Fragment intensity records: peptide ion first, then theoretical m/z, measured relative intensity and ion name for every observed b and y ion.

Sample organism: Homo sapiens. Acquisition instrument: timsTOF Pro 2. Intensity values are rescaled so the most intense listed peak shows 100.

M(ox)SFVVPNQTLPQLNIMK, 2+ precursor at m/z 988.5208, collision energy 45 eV
382.143 100 b3, 481.212 47 b4, 580.280 68 b5, 843.476 39 y7
1396.762 59 y12

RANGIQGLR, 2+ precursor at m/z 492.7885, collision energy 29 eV
345.224 91 y3, 399.210 71 b4, 512.294 32 b5, 640.353 64 b6
643.389 100 y6, 697.374 73 b7, 757.432 50 y7, 810.458 40 b8
828.469 90 y8

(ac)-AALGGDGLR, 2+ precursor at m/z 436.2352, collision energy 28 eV
345.224 100 y3, 517.273 80 y5, 574.294 99 y6, 687.378 36 y7
758.416 35 y8

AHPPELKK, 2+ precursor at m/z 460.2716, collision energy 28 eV
209.103 5 b2, 388.292 15 y3, 517.334 40 y4, 532.251 26 b5
614.387 32 y5, 711.440 100 y6, 773.430 29 b7

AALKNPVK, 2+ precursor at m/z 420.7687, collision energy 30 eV
343.234 100 y3, 457.277 57 y4, 498.303 48 b5, 585.372 88 y5
595.356 32 b6, 698.456 30 y6, 769.493 83 y7

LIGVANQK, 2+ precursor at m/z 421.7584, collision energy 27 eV
389.214 26 y3, 460.251 72 y4, 559.320 36 y5, 616.341 100 y6
729.425 54 y7

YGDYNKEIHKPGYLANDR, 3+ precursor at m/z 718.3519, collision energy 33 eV
336.119 37 b3, 453.227 86 y8^2+, 517.275 100 y9^2+, 585.804 59 y10^2+
588.310 56 y5, 624.804 79 b10^2+, 706.868 59 y12^2+, 808.395 37 y7
870.363 43 b7, 905.448 73 y8, 909.468 64 y15^2+, 983.447 32 b8
995.492 73 y17^2+, 1033.542 38 y9, 1120.506 22 b9

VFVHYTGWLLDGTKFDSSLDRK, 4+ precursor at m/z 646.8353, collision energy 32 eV
418.241 48 y3, 483.271 21 b4, 495.745 39 b8^2+, 531.325 17 y4
548.293 20 y9^2+, 552.287 28 b9^2+, 627.328 63 y11^2+, 646.335 24 b5
666.343 37 b11^2+, 684.841 43 y12^2+, 705.389 17 y6, 741.383 100 y13^2+
747.382 23 b6, 797.925 41 y14^2+, 804.404 23 b7, 820.416 40 y7
919.476 25 y16^2+, 940.473 38 b16^2+, 967.484 41 y8, 970.000 25 y17^2+
990.483 20 b8, 1095.579 25 y9, 1103.567 11 b9